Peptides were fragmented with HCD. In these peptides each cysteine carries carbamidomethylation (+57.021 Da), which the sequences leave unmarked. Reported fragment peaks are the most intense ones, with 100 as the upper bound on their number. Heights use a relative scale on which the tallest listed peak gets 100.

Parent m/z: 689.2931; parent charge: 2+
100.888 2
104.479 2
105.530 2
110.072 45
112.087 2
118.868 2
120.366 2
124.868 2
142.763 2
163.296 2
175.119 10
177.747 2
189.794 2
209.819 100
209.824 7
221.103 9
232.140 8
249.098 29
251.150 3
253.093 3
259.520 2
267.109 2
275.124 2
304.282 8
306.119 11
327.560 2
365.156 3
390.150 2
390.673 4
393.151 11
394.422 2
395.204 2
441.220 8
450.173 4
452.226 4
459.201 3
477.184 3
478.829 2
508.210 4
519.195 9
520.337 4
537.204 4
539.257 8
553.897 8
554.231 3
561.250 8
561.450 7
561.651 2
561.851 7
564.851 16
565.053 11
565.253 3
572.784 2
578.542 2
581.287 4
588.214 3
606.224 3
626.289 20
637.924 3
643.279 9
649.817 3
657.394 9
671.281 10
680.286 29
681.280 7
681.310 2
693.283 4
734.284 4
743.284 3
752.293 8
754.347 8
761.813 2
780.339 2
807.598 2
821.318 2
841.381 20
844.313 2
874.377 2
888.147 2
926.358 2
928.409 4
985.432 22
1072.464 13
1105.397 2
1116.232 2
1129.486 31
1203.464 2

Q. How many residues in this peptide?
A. 14 residues long.

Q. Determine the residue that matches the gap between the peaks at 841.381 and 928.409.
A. Observed 87.028, residue mass 87.032, matched to serine (S).

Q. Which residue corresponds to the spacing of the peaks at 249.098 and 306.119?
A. The gap equals 57.021 and corresponds to glycine (G), which has a residue mass of 57.021.

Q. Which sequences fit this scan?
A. [Gln->pyro-Glu]-QHGSGSSQSSGYGR, 99%

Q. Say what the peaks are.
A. 110.07 (H immonium); 1129.49 (y12); 249.10 (b2); 680.29 (parent-18^2); 985.43 (y10); 626.29 (y6); 841.38 (y8); 1072.46 (y11); 306.12 (b3); 393.15 (b4); 175.12 (y1); 221.10 (a2); 519.20 (b6-18); 754.35 (y7); 752.29 (b8); 539.26 (y5); 232.14 (y2); 734.28 (b8-18); 928.41 (y9); 452.23 (y4); 450.17 (b5); 537.20 (b6); 606.22 (b7-18); 365.16 (a4); 926.36 (b10); 395.20 (y3); 1203.46 (b13); 112.09 (R-17 immonium); 821.32 (b9-18)

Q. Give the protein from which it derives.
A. Hornerin (HRNR, Q86YZ3), residues 1104 to 1117.

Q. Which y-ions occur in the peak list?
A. y1, y2, y3, y4, y5, y6, y7, y8, y9, y10, y11 and y12.

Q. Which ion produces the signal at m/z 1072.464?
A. The ion observed at m/z 1072.464 is y11. It represents the last 11 residues (SGSSQSSGYGR), charge 1+.